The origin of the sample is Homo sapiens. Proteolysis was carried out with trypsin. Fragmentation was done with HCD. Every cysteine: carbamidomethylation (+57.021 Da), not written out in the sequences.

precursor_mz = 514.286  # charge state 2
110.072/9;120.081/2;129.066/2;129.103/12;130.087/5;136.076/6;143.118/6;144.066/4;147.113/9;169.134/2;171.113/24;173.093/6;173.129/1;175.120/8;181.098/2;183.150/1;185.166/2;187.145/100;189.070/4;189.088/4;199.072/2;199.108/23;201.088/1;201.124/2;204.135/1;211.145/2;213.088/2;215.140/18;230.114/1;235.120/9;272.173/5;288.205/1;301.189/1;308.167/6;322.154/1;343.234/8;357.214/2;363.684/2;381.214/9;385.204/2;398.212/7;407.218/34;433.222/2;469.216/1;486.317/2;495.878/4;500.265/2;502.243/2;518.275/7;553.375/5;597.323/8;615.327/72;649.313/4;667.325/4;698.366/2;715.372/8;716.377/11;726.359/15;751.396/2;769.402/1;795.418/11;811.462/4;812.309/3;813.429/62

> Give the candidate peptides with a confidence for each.
TLPTPHSFK (confident)

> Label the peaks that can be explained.
110.07 is H immonium | 120.08 is F immonium | 129.10 is y1-18 | 130.09 is y1-17 | 147.11 is y1 | 171.11 is internal-PT-28 | 181.10 is internal-PT-18 | 183.15 is internal-LP-28 | 187.15 is a2 | 199.11 is internal-PT | 211.15 is internal-LP | 215.14 is b2 | 235.12 is internal-PH | 308.17 is y5(2+) | 322.15 is internal-PHS | 381.21 is y3 | 398.21 is y7-18(2+) | 407.22 is y7(2+) | 433.22 is internal-PTPH | 500.27 is y4-18 | 518.28 is y4 | 615.33 is y5 | 667.33 is internal-PTPHSF | 698.37 is y6-18 | 716.38 is y6 | 795.42 is y7-18 | 813.43 is y7

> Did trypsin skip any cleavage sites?
Missed cleavages: none.

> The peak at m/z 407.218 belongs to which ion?
You are looking at y7(2+) at m/z 407.218, which corresponds to the last 7 residues (PTPHSFK), charge 2+.

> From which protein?
Coiled-coil domain-containing protein 140 (CCDC140, Q96MF4), residues 127 to 135.

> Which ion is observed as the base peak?
You are looking at a2 at m/z 187.145, which corresponds to the first 2 residues (TL), charge 1+, minus CO.